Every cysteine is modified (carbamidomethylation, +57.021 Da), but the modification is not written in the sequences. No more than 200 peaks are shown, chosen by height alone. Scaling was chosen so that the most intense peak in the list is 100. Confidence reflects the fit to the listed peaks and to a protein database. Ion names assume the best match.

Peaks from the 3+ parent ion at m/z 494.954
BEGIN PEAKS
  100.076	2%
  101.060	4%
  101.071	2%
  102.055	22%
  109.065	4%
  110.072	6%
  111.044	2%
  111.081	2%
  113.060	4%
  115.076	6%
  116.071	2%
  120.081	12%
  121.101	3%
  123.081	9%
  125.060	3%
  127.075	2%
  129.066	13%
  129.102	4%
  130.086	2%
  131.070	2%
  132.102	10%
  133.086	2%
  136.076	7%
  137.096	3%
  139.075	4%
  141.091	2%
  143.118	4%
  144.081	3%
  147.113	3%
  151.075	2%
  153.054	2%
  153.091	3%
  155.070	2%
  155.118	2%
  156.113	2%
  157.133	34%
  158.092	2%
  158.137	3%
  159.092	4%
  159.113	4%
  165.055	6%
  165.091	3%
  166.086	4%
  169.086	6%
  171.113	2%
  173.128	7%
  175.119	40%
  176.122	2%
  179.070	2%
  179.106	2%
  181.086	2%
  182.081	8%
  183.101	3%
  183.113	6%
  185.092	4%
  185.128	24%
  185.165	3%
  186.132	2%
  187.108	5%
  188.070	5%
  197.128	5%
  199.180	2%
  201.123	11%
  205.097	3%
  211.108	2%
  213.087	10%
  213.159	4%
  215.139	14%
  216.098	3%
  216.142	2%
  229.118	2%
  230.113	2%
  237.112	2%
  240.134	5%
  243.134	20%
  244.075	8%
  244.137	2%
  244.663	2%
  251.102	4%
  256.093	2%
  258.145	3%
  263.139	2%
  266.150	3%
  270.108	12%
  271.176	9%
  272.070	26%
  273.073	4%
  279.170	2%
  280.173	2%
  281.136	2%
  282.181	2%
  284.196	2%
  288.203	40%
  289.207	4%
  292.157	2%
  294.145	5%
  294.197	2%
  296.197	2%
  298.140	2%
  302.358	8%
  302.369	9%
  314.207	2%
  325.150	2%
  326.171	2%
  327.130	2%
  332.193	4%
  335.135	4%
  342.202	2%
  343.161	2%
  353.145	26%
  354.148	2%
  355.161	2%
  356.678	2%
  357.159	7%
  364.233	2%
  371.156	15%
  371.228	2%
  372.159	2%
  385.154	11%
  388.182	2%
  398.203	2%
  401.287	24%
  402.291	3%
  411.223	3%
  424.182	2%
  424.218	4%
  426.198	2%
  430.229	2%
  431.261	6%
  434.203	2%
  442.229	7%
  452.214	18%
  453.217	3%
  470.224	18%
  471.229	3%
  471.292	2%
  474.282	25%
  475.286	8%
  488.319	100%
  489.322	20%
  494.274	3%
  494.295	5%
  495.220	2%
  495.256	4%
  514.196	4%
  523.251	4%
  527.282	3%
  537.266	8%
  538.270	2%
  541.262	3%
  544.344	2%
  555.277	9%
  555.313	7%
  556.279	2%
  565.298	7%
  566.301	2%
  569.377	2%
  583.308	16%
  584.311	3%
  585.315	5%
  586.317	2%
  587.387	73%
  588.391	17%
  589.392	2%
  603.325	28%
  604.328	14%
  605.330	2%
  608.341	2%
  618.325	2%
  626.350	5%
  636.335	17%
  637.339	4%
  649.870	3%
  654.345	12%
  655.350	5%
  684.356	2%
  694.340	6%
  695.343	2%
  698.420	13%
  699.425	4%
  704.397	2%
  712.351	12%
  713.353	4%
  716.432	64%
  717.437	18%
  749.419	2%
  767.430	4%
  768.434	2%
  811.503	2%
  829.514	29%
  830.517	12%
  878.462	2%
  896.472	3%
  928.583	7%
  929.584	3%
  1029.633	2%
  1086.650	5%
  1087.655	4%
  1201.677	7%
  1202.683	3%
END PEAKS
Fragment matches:
175.119: y1
288.203: y2
401.287: y3
488.319: y4
244.663: y4^2
587.387: y5
294.197: y5^2
716.432: y6
829.514: y7
928.583: y8
1029.633: y9
1086.650: y10
1201.677: y11
649.870: y12^2
185.128: b2
282.181: b3
555.277: b6
654.345: b7
767.430: b8
896.472: b9
158.092: y1-NH3
271.176: y2-NH3
471.292: y4-NH3
569.377: y5-H2O
698.420: y6-H2O
811.503: y7-H2O
537.266: b6-H2O
636.335: b7-H2O
749.419: b8-H2O
878.462: b9-H2O
157.133: a2
527.282: a6
626.350: a7
159.113: internal VS-CO
173.128: internal TV-CO
183.113: internal TV-H2O
185.092: internal PD-CO
185.165: internal VL-CO
187.108: internal VS
201.123: internal TV
211.108: internal EV-H2O
213.087: internal PD
213.159: internal VL
215.139: internal LE-CO
229.118: internal EV
240.134: internal GTV-H2O
243.134: internal LE
258.145: internal GTV
270.108: internal PDG
296.197: internal TVL-H2O
314.207: internal TVL
342.202: internal VLE
371.156: internal PDGT
371.228: internal GTVL
470.224: internal PDGTV
583.308: internal PDGTVL
102.055: imm(E)
158.137: a2+i
176.122: y1+i
186.132: b2+i
216.142: internal LE-CO+i
244.137: internal LE+i
289.207: y2+i
372.159: internal PDGT+i
402.291: y3+i
471.229: internal PDGTV+i
489.322: y4+i
538.270: b6-H2O+i
556.279: b6+i
584.311: internal PDGTVL+i
588.391: y5+i
589.392: y5+2i
637.339: b7-H2O+i
655.350: b7+i
699.425: y6-H2O+i
717.437: y6+i
768.434: b8+i
830.517: y7+i
929.584: y8+i
1087.655: y10+i
1202.683: y11+i
Sequences that fit:
  LAPDGTVLEVSLIR (prob. 0.99)
Modifications: none
Molecular formula: C66H115N17O21
Monoisotopic mass: 1481.8453 Da
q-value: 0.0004
From protein: TolA colicin import membrane protein (NCTC12000_01702, A0A378K5B0)
Position in protein: 272-285
Organism: Legionella pneumophila
Residues whose order the peaks leave open: L1-A2

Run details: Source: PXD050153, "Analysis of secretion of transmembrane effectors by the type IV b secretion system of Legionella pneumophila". Origin (species): Legionella pneumophila. Proteins were digested with trypsin. Spectra were acquired by HCD fragmentation; the instrument was Q Exactive.